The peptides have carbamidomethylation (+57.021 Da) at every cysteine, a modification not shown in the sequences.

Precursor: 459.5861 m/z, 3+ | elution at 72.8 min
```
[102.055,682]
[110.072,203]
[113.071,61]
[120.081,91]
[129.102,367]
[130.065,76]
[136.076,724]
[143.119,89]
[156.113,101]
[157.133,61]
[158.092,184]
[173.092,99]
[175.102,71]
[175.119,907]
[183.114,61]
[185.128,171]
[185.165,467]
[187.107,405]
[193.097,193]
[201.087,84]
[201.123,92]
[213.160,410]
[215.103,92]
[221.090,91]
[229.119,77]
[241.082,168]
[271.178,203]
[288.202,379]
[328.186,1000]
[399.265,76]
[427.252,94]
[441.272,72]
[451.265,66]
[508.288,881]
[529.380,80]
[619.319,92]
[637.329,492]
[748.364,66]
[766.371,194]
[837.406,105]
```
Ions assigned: 175.119: y1, 288.202: y2, 451.265: y3, 508.288: y4, 637.329: y5, 766.371: y6, 837.406: y7, 213.160: b2, 328.186: b3, 427.252: b4, 158.092: y1-NH3, 271.178: y2-NH3, 619.319: y5-H2O, 748.364: y6-H2O, 185.165: a2, 157.133: internal LA-CO, 173.092: internal AE-CO, 185.128: internal LA, 187.107: internal DV-CO, 193.097: internal GY-CO, 201.087: internal AE, 201.123: internal LD-CO, 215.103: internal DV, 221.090: internal GY, 229.119: internal LD, 441.272: internal LDVL, 102.055: immonium E, 136.076: immonium Y
Sequence: VLDVLAEEGYIR (99%)
Modified residues: none
Theoretical neutral mass: 1375.7347 Da
Precursor mass error: +1.3 ppm
Share of listed intensity explained: 85%
Cleavages seen: 10 of 11
Observed mass: 1375.736 Da

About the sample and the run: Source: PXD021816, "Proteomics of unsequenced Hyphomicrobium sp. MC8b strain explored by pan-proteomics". Sample: Hyphomicrobium sp. MC8b. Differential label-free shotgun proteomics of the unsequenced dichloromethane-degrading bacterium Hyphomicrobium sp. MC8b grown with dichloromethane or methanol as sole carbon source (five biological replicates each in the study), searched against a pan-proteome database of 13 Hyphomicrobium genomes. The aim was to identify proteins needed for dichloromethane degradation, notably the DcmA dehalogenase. Experimental condition: strain: MC8b; material: cells; medium: mineral minimal medium; time: exponential phase; genome: PRJEB40967. Digestion protease: trypsin. Measured on Q Exactive HF.